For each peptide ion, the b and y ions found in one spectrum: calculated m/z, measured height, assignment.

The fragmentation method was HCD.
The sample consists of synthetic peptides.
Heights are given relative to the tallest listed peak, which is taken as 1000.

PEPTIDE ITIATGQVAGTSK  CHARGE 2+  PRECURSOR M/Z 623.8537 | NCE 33
147.1128 : 80 [y1]
215.1390 : 880 [b2]
234.1448 : 120 [y2]
328.2231 : 70 [b3]
335.1925 : 90 [y3]
374.2034 : 60 [y8++]
392.2140 : 360 [y4]
399.2602 : 70 [b4]
424.7273 : 40 [y9++]
460.2458 : 10 [y10++]
463.2511 : 520 [y5]
500.3079 : 20 [b5]
516.7878 : 20 [y11++]
562.3195 : 270 [y6]
567.3117 : 40 [y12++]
690.3781 : 90 [y7]
747.3995 : 590 [y8]
848.4472 : 850 [y9]
919.4843 : 1000 [y10]
1032.5684 : 410 [y11]
1133.6161 : 130 [y12]

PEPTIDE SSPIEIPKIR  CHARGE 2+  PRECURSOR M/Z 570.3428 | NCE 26
175.0713 : 20 [b2]
175.1190 : 10 [y1]
272.1241 : 10 [b3]
385.2082 : 20 [b4]
483.3108 : 1000 [y8++]
513.3508 : 140 [y4]
514.2507 : 30 [b5]
526.8268 : 50 [y9++]
626.4348 : 70 [y5]
627.3348 : 20 [b6]
755.4774 : 140 [y6]
868.5615 : 40 [y7]
965.6143 : 60 [y8]

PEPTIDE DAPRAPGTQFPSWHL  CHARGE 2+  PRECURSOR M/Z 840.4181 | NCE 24
132.1019 : 10 [y1]
269.1608 : 600 [y2]
440.2252 : 40 [b4]
455.2401 : 90 [y3]
511.2623 : 140 [b5]
542.2722 : 30 [y4]
569.7856 : 30 [b11++]
608.3151 : 20 [b6]
639.3250 : 340 [y5]
665.3365 : 20 [b7]
706.3413 : 30 [b13++]
747.3860 : 270 [y13++]
766.3842 : 70 [b8]
774.8707 : 810 [b14++]
782.9046 : 1000 [y14++]
786.3933 : 100 [y6]
894.4428 : 110 [b9]
914.4519 : 20 [y7]
1041.5112 : 300 [b10]
1169.5739 : 60 [y10]
1225.5961 : 70 [b12]
1411.6753 : 130 [b13]

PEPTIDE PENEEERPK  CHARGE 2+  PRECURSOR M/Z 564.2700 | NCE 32
147.1128 : 40 [y1]
227.1026 : 760 [b2]
244.1656 : 170 [y2]
341.1456 : 160 [b3]
400.2667 : 160 [y3]
442.6909 : 60 [b7++]
451.2223 : 80 [y7++]
470.1881 : 100 [b4]
515.7437 : 80 [y8++]
529.3093 : 260 [y4]
599.2308 : 40 [b5]
658.3519 : 350 [y5]
787.3945 : 210 [y6]
901.4374 : 1000 [y7]
1030.4800 : 550 [y8]

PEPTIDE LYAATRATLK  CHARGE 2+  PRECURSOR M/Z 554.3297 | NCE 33
147.1128 : 180 [y1]
260.1969 : 50 [y2]
277.1547 : 250 [b2]
348.1918 : 70 [b3]
416.2560 : 140 [y8++]
432.2816 : 20 [y4]
497.7876 : 290 [y9++]
588.3828 : 30 [y5]
689.4304 : 110 [y6]
760.4676 : 250 [y7]
831.5047 : 1000 [y8]
848.4625 : 110 [b8]
961.5466 : 90 [b9]
994.5680 : 270 [y9]

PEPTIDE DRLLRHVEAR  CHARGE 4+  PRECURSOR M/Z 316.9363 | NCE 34
175.1190 : 490 [y1]
237.6372 : 40 [y4++]
246.1561 : 1000 [y2]
264.4927 : 110 [b6+++]
272.1353 : 250 [b2]
294.1752 : 10 [y7+++]
306.1666 : 70 [y5++]
327.7059 : 1000 [b5++]
331.8699 : 20 [y8+++]
340.5297 : 10 [b8+++]
375.1987 : 950 [y3]
383.9036 : 10 [y9+++]
384.2172 : 80 [y6++]
396.2354 : 430 [b6++]
440.7592 : 60 [y7++]
445.7696 : 40 [b7++]
474.2671 : 180 [y4]
497.3012 : 40 [y8++]
498.3035 : 140 [b4]
510.2909 : 10 [b8++]
611.3260 : 40 [y5]
654.4045 : 270 [b5]

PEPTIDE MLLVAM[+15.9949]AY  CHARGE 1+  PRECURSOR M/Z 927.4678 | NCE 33
182.0812 : 30 [y1]
245.1318 : 940 [b2]
253.1183 : 60 [y2]
358.2159 : 1000 [b3]
400.1537 : 280 [y3]
457.2843 : 190 [b4]
471.1908 : 170 [y4]
528.3214 : 180 [b5]
570.2592 : 40 [y5]
675.3568 : 80 [b6]
683.3433 : 30 [y6]
746.3939 : 40 [b7]

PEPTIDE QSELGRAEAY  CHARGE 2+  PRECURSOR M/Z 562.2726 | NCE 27
182.0812 : 1000 [y1]
216.0979 : 167 [b2]
253.1183 : 461 [y2]
345.1405 : 128 [b3]
390.2060 : 64 [y7++]
436.2170 : 64 [b8++]
453.1980 : 38 [y4]
458.2245 : 77 [b4]
471.7356 : 167 [b9++]
609.2991 : 77 [y5]
666.3206 : 910 [y6]
779.4046 : 487 [y7]
871.4268 : 141 [b8]
908.4472 : 487 [y8]
942.4639 : 167 [b9]
995.4792 : 256 [y9]

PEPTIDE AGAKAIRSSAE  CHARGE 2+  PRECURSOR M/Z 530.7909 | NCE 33
129.0659 : 110 [b2]
148.0604 : 320 [y1]
200.1030 : 70 [b3]
219.0975 : 60 [y2]
328.1979 : 80 [b4]
334.7137 : 40 [b7++]
378.2298 : 20 [b8++]
393.1616 : 20 [y4]
399.2350 : 150 [b5]
421.7458 : 200 [b9++]
431.2431 : 360 [y8++]
457.2643 : 180 [b10++]
466.7616 : 160 [y9++]
495.2724 : 520 [y10++]
512.3191 : 30 [b6]
549.2627 : 160 [y5]
662.3468 : 450 [y6]
668.4202 : 30 [b7]
733.3839 : 1000 [y7]
755.4523 : 20 [b8]
842.4843 : 190 [b9]
861.4789 : 170 [y8]
913.5214 : 100 [b10]
932.5160 : 50 [y9]
989.5374 : 40 [y10]